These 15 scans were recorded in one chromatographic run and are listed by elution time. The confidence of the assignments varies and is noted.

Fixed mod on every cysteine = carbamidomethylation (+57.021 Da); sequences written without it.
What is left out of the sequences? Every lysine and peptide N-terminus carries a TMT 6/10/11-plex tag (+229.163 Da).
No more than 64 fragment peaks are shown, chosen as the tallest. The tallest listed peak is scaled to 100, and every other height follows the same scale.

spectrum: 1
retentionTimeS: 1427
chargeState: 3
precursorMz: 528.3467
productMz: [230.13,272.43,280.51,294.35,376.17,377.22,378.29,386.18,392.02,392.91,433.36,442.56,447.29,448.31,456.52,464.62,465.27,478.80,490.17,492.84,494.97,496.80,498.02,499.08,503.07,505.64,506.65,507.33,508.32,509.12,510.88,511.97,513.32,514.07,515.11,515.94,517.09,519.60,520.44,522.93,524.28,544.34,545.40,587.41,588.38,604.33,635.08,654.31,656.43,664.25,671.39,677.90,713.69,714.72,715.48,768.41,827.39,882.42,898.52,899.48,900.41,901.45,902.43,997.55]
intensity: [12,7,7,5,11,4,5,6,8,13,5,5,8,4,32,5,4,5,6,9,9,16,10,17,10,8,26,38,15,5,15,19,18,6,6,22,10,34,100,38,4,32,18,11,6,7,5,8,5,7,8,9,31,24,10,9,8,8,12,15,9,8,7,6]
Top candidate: KPVQQPAK
Confidence: high, 99%
PTMs: only the fixed ones; Backbone bonds with an ion: 6 of 7; Observed mass: 1582.018 Da
Peak annotations: 294.35 -> b(1)^2 | 376.17 -> y(1) | 447.29 -> y(2) | 456.52 -> b(4)^2 | 499.08 -> y(7)^2 | 520.44 -> b(5)^2 | 544.34 -> y(3) | 587.41 -> b(1) | 604.33 -> b(7)^2 | 656.43 -> a(2) | 899.48 -> y(6) | 900.41 -> y(6) M+1

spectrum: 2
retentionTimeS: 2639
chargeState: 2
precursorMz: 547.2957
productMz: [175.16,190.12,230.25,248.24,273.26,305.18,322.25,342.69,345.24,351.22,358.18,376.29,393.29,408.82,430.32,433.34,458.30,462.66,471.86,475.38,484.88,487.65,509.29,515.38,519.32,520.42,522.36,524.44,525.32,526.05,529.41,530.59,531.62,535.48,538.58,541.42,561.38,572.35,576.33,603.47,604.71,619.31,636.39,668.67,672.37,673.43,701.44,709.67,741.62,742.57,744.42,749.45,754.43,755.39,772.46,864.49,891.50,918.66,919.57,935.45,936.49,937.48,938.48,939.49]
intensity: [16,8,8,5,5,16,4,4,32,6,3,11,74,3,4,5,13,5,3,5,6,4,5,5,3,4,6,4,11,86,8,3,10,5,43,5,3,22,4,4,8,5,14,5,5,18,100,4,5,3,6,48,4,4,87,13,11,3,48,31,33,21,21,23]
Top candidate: DINEAFR
Confidence: high, 99%
PTMs: only the fixed ones; Backbone bonds with an ion: 6 of 6; Observed mass: 1092.577 Da
Peak annotations: 175.16 -> y(1) | 305.18 -> y(2)-NH3 | 322.25 -> y(2) | 345.24 -> b(1) | 376.29 -> y(3)-NH3 | 393.29 -> y(3) | 430.32 -> a(2) | 458.30 -> b(2) | 522.36 -> y(4) | 538.58 -> prec-H2O^2 | 572.35 -> b(3) | 619.31 -> y(5)-NH3 | 636.39 -> y(5) | 673.43 -> a(4) | 701.44 -> b(4) | 744.42 -> a(5) | 749.45 -> y(6) | 754.43 -> b(5)-H2O | 772.46 -> b(5) | 891.50 -> a(6) | 919.57 -> b(6)

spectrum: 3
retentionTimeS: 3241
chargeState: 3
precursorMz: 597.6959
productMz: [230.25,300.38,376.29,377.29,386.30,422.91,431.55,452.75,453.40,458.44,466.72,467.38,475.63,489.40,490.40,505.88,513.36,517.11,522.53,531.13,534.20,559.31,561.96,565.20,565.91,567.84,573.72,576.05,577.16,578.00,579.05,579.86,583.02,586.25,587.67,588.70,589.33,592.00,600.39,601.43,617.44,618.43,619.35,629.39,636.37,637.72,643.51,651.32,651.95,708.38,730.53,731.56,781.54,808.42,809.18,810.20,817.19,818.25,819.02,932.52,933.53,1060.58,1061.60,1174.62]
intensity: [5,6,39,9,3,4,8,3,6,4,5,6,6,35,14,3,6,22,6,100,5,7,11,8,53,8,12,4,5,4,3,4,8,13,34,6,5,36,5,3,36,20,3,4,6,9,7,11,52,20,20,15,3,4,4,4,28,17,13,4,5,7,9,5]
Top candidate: HIHLM[Oxidation]PLSQIK
Confidence: low, 60%
Lower-ranked matches: AKWESLQNK - very low, 15%; another sequence or form - very low, 25%
The evidence is split between these peptides.
Observed mass: 1790.066 Da
Peak annotations, taking the likeliest candidate: 376.29 -> y(1) | 377.29 -> y(1) M+1 | 489.40 -> y(2) | 490.40 -> y(2) M+1 | 531.13 -> y(7)^2 | 587.67 -> b(8)^2 or y(8)^2 | 589.33 -> a(3) | 592.00 -> prec-H2O^3 | 617.44 -> y(3) or b(3) | 651.95 -> b(9)^2 | 708.38 -> b(10)^2 | 730.53 -> b(4) | 1061.60 -> y(7)

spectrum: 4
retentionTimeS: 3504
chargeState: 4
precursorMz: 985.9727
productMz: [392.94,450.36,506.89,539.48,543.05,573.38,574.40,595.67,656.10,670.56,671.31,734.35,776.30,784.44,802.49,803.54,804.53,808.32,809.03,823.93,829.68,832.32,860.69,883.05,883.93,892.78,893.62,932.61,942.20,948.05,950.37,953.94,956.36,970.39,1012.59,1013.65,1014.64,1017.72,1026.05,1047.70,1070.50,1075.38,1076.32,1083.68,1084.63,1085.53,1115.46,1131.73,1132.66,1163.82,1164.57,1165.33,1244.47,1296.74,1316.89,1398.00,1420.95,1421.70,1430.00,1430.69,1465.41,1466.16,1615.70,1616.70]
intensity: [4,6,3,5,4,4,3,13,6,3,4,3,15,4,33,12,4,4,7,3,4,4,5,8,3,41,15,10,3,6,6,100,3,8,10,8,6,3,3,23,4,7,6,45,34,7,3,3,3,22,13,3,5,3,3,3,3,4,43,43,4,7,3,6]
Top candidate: TLETQPLAPDCCPSDQDPAPAHPSPHASPM[Oxidation]NK
Confidence: high, 99%
PTMs: oxidation on M30; Backbone bonds with an ion: 7 of 31; Observed mass: 3939.862 Da
Peak annotations: 573.38 -> b(3) | 734.35 -> y(4) | 776.30 -> y(20)^3 | 784.44 -> b(5)-H2O | 802.49 -> b(5) | 803.54 -> b(5) M+1 | 883.05 -> y(22)^3 | 892.78 -> y(15)^2 or y(6) | 1012.59 -> b(7) | 1013.65 -> b(7) M+1 | 1083.68 -> b(8) | 1084.63 -> b(8) M+1 | 1163.82 -> y(20)^2 or b(19)^2 | 1430.00 -> y(24)^2 | 1430.69 -> y(11)-NH3 | 1465.41 -> y(25)^2

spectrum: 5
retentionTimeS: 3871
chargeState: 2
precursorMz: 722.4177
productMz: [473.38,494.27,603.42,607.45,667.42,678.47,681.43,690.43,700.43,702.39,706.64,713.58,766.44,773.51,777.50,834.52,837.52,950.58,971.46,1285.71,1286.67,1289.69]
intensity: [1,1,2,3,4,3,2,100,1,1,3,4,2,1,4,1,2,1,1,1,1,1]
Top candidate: TYLAVGSM[Oxidation]K
Confidence: fairly high, 90%
PTMs: oxidation on M8; Backbone bonds with an ion: 5 of 8; Observed mass: 1442.821 Da
Peak annotations: 494.27 -> b(2) | 607.45 -> b(3) | 667.42 -> y(4) | 678.47 -> b(4) | 713.58 -> prec-H2O^2 | 777.50 -> b(5) | 834.52 -> b(6) | 837.52 -> y(6)

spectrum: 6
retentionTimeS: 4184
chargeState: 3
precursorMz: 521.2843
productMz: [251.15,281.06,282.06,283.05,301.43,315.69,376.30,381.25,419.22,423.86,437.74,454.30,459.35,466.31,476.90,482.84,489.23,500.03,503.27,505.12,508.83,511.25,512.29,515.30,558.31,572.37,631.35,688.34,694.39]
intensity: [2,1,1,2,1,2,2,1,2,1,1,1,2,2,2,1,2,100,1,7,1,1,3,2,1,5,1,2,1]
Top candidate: RDEMLGLVPM[Oxidation]R
Confidence: fairly high, 90%
PTMs: oxidation on M10; Backbone bonds with an ion: 1 of 10; Observed mass: 1560.831 Da
Peak annotations: 419.22 -> y(3) | 500.03 -> y(4)-H2O | 515.30 -> prec-H2O^3 | 572.37 -> b(8)^2

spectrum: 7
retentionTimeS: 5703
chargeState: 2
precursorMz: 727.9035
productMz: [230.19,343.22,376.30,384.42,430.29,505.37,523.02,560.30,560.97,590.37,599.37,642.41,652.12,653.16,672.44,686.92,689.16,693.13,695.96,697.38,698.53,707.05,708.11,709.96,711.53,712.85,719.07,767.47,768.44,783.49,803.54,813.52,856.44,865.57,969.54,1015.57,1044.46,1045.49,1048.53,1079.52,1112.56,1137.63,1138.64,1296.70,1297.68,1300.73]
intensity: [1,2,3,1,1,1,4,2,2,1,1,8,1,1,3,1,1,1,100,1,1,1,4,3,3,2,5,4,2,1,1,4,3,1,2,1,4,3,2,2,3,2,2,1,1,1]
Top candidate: ISLEMM[Oxidation]EK
Confidence: fairly high, 85%
Lower-ranked matches: another sequence or form - very low, 15%
PTMs: oxidation on M6; Backbone bonds with an ion: 3 of 7; Observed mass: 1453.792 Da
Peak annotations: 376.30 -> y(1) | 672.44 -> b(4) | 719.07 -> prec-H2O^2 | 1079.52 -> b(7) | 1112.56 -> y(7)

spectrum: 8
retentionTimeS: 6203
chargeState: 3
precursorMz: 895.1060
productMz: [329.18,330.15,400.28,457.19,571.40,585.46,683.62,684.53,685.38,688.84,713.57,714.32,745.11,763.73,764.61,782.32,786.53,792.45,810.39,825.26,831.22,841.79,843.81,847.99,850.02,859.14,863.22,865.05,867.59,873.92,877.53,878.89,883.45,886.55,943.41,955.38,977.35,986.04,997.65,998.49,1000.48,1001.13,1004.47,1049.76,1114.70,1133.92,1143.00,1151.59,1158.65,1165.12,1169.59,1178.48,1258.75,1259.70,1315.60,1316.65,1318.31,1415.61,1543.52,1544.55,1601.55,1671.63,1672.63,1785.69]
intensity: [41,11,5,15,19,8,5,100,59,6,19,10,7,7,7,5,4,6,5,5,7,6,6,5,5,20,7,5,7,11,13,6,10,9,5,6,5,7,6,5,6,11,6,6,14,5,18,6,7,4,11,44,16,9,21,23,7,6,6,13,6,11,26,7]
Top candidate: DLLLPESCTGPPQGQM[Oxidation]EGAGAPGR
Confidence: high, 99%
PTMs: oxidation on M16; Backbone bonds with an ion: 11 of 23; Observed mass: 2682.296 Da
Peak annotations: 329.18 -> y(3) | 400.28 -> y(4) | 457.19 -> y(5) | 571.40 -> b(3) | 585.46 -> y(7) | 684.53 -> b(4) | 685.38 -> b(4) M+1 | 713.57 -> y(15)^2 | 714.32 -> y(8) | 810.39 -> b(13)-H2O^2 | 843.81 -> y(17)^2 | 847.99 -> b(14)^2 | 997.65 -> b(7) | 1000.48 -> y(20)^2 | 1143.00 -> b(20)^2 | 1178.48 -> b(21)^2 | 1258.75 -> b(9) | 1259.70 -> b(9) M+1 | 1315.60 -> b(10)

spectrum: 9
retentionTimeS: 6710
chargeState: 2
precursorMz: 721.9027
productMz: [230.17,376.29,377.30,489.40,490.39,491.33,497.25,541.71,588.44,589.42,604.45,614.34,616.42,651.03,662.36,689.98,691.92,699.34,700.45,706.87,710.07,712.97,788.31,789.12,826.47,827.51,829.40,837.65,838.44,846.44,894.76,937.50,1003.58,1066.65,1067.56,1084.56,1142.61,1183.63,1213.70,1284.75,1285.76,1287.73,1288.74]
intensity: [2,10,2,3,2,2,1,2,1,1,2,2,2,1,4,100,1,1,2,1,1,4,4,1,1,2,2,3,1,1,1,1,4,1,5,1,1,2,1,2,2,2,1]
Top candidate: M[Oxidation]SFDIIDK
Confidence: fairly high, 90%
PTMs: oxidation on M1; Backbone bonds with an ion: 3 of 7; Observed mass: 1441.791 Da
Peak annotations: 376.29 -> y(1) | 491.33 -> y(2) | 604.45 -> y(3) | 712.97 -> prec-H2O^2 | 1067.56 -> b(7)

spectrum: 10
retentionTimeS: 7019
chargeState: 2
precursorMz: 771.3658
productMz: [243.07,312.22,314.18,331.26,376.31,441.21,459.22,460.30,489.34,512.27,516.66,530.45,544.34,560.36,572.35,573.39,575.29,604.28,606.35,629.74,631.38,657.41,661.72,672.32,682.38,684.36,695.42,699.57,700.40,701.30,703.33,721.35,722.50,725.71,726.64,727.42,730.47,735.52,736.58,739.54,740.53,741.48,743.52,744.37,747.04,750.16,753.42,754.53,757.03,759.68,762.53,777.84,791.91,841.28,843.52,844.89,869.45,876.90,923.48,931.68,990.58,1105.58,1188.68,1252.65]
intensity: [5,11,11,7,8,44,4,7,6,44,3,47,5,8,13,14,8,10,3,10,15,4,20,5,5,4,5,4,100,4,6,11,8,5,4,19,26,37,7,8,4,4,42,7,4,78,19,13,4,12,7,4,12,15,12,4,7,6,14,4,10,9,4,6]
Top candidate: DPEEDGM[Oxidation]M[Oxidation]K
Confidence: fairly high, 85%
Lower-ranked matches: another sequence or form - very low, 15%
PTMs: oxidation on M7 and oxidation on M8; Backbone bonds with an ion: 3 of 8; Observed mass: 1540.717 Da
Peak annotations: 376.31 -> y(1) | 672.32 -> a(4) | 682.38 -> b(4)-H2O | 700.40 -> b(4) | 701.30 -> b(4) M+1 | 727.42 -> y(4) | 762.53 -> prec-H2O^2

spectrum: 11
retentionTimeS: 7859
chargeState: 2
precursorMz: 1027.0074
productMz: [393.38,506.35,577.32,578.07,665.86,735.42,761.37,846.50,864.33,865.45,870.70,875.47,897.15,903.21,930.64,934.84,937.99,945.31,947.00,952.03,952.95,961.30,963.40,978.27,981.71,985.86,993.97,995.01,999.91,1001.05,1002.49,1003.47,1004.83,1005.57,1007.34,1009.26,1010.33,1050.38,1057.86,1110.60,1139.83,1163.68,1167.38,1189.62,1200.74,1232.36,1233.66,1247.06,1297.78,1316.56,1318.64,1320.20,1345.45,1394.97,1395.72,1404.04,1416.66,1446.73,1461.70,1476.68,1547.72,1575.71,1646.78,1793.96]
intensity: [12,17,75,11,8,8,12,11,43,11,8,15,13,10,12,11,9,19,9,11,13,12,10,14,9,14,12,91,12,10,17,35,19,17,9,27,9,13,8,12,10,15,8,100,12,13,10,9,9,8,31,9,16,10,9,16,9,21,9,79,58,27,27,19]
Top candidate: YLAPSNQSVEQEAM[Oxidation]QL
Confidence: high, 99%
PTMs: oxidation on M14; Backbone bonds with an ion: 12 of 15; Observed mass: 2052.000 Da
Peak annotations: 506.35 -> b(2) | 577.32 -> b(3) | 735.42 -> y(6) | 761.37 -> b(5) | 864.33 -> y(7) | 865.45 -> y(7) M+1 | 875.47 -> b(6) | 963.40 -> y(8) | 1003.47 -> b(7) | 1050.38 -> y(9) | 1189.62 -> b(9) | 1318.64 -> b(10) | 1446.73 -> b(11) | 1476.68 -> y(13) | 1547.72 -> y(14) | 1575.71 -> b(12) | 1646.78 -> b(13) | 1793.96 -> b(14)

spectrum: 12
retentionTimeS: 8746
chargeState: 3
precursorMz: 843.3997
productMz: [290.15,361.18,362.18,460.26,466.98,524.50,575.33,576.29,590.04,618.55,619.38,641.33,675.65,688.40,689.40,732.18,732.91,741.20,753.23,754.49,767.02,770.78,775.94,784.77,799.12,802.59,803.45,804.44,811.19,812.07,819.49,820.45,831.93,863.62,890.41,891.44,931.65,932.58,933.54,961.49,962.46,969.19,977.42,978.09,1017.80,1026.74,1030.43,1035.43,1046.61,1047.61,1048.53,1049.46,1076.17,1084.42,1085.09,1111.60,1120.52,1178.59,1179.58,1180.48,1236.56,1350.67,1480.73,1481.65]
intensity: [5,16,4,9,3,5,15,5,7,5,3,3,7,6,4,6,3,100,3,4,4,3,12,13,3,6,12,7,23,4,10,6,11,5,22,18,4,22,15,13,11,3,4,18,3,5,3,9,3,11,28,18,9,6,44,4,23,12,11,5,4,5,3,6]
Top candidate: SQSSSLLDMGNMSASDLDVADR
Confidence: high, 99%
PTMs: only the fixed ones; Backbone bonds with an ion: 13 of 21; Observed mass: 2527.177 Da
Peak annotations: 290.15 -> y(2) | 361.18 -> y(3) | 362.18 -> y(3) M+1 | 460.26 -> y(4) | 575.33 -> y(5) | 576.29 -> y(5) M+1 | 619.38 -> b(4) | 741.20 -> b(12)^2 or y(14)^2 | 784.77 -> b(13)^2 | 799.12 -> y(15)^2 | 803.45 -> y(7) | 804.44 -> y(7) M+1 | 811.19 -> b(14)-H2O^2 | 819.49 -> b(6) | 820.45 -> b(6) M+1 | 863.62 -> b(15)^2 | 890.41 -> y(8) | 932.58 -> b(7) | 933.54 -> b(7) M+1 | 961.49 -> y(9) | 977.42 -> b(17)^2 | 1035.43 -> b(18)^2 | 1047.61 -> b(8) | 1048.53 -> y(10) | 1049.46 -> y(10) M+1 | 1120.52 -> b(20)^2 | 1178.59 -> b(9) | 1350.67 -> y(13) | 1480.73 -> b(12) | 1481.65 -> y(14)

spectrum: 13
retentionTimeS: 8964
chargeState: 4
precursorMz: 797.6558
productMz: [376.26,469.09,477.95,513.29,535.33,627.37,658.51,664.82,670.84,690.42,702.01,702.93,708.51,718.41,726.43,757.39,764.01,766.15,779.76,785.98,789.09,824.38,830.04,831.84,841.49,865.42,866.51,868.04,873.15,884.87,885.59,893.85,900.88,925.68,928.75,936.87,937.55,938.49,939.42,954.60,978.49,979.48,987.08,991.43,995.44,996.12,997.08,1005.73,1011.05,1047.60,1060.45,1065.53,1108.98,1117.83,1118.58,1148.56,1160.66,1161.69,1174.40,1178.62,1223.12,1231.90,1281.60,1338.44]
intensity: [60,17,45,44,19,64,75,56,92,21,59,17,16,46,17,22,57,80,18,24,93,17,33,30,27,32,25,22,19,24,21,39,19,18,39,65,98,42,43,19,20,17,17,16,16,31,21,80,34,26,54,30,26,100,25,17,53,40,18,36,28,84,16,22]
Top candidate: EETEFLSIHSQMTNLEDIDVNHK
Confidence: high, 99%
PTMs: only the fixed ones; Backbone bonds with an ion: 19 of 22; Observed mass: 3186.594 Da
Peak annotations: 376.26 -> y(1) | 477.95 -> y(6)^2 | 513.29 -> y(2) | 535.33 -> y(7)^2 | 627.37 -> y(3) | 658.51 -> b(9)^2 | 670.84 -> y(15)^3 | 702.01 -> b(10)^2 | 708.51 -> y(16)^3 or y(4)-H2O | 718.41 -> b(4) | 726.43 -> y(4) | 764.01 -> y(11)^2 | 766.15 -> b(11)^2 | 824.38 -> y(19)^3 or y(5)-NH3 | 831.84 -> b(12)^2 | 841.49 -> y(5) | 865.42 -> b(5) | 873.15 -> b(13)-H2O^2 | 893.85 -> y(13)^2 | 900.88 -> y(21)^3 | 936.87 -> y(14)^2 | 939.42 -> b(14)^2 | 954.60 -> y(6) | 978.49 -> b(6) | 995.44 -> b(15)^2 | 1005.73 -> y(15)^2 | 1047.60 -> b(7)-H2O | 1060.45 -> b(16)^2 | 1065.53 -> b(7) | 1108.98 -> b(17)-NH3^2 or b(17)-H2O^2 | 1117.83 -> b(17)^2 | 1174.40 -> b(18)^2 | 1178.62 -> b(8) | 1231.90 -> b(19)^2 | 1281.60 -> b(20)^2 | 1338.44 -> b(21)^2

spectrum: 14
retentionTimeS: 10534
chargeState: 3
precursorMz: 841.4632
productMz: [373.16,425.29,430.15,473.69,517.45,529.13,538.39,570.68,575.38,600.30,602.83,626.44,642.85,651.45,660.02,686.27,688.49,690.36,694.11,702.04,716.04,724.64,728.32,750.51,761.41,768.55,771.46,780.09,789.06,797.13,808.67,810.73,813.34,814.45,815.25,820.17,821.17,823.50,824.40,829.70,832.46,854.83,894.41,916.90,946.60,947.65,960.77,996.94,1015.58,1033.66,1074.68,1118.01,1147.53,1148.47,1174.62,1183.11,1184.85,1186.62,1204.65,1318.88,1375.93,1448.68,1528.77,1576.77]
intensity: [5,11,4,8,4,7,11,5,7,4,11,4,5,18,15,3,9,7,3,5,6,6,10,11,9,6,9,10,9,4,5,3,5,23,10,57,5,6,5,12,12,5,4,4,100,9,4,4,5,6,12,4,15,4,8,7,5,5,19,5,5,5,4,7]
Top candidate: M[Oxidation]VVDAANSNGPFQPVVLLHIR
Confidence: high, 99%
PTMs: oxidation on M1; Backbone bonds with an ion: 15 of 20; Observed mass: 2521.368 Da
Peak annotations: 425.29 -> y(3) | 473.69 -> y(8)^2 or b(7)^2 | 538.39 -> y(4) | 575.38 -> b(3) | 602.83 -> b(10)^2 | 651.45 -> y(5) | 660.02 -> y(11)^2 | 688.49 -> y(12)^2 | 690.36 -> b(4) | 750.51 -> y(6) | 761.41 -> b(5) | 780.09 -> b(13)-H2O^2 or y(14)-H2O^2 | 789.06 -> b(13)^2 or y(14)^2 | 814.45 -> b(6)-H2O | 832.46 -> b(6) | 946.60 -> y(8) | 947.65 -> y(8) M+1 | 1033.66 -> b(8) | 1074.68 -> y(9) | 1118.01 -> b(19)^2 | 1147.53 -> b(9) | 1148.47 -> b(9) M+1 | 1174.62 -> b(20)^2 | 1186.62 -> b(10)-H2O | 1204.65 -> b(10) | 1318.88 -> y(11) | 1375.93 -> y(12) | 1448.68 -> b(12) | 1576.77 -> b(13)

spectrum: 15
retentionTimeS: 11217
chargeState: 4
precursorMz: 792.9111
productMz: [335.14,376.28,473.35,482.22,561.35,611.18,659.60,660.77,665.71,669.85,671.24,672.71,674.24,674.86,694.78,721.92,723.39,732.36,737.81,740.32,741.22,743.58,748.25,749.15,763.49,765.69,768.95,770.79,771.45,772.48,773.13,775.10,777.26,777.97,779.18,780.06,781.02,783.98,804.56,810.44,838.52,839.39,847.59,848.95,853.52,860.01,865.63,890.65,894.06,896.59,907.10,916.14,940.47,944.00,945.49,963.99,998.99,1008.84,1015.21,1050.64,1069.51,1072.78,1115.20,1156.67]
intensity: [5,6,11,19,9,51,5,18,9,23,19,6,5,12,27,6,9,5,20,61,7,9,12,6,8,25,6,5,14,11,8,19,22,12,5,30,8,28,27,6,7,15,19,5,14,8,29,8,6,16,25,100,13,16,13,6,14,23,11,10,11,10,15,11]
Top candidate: AIPLVLVSGNHDIGNTPTAETVEEFCR
Confidence: high, 99%
PTMs: only the fixed ones; Backbone bonds with an ion: 13 of 26; Observed mass: 3167.615 Da
Peak annotations: 335.14 -> y(2) | 482.22 -> y(3) | 611.18 -> y(4) | 659.60 -> y(17)^3 | 669.85 -> y(11)^2 | 740.32 -> y(5) | 741.22 -> y(5) M+1 | 777.26 -> y(13)^2 | 780.06 -> b(13)^2 | 839.39 -> y(6) | 865.63 -> b(15)^2 | 907.10 -> b(16)-H2O^2 | 916.14 -> b(16)^2 | 940.47 -> y(7) | 1015.21 -> b(18)^2 | 1050.64 -> b(19)^2 | 1069.51 -> y(8) | 1115.20 -> b(20)^2 | 1156.67 -> b(21)-H2O^2

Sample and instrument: organism=Homo sapiens. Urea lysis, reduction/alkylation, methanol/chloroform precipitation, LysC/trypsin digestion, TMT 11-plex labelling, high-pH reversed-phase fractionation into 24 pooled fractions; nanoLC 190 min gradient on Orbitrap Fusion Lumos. The proteins had been digested by trypsin. Spectra were recorded on Orbitrap Fusion Lumos using CID fragmentation. Fragment tolerance: 0.5 m/z.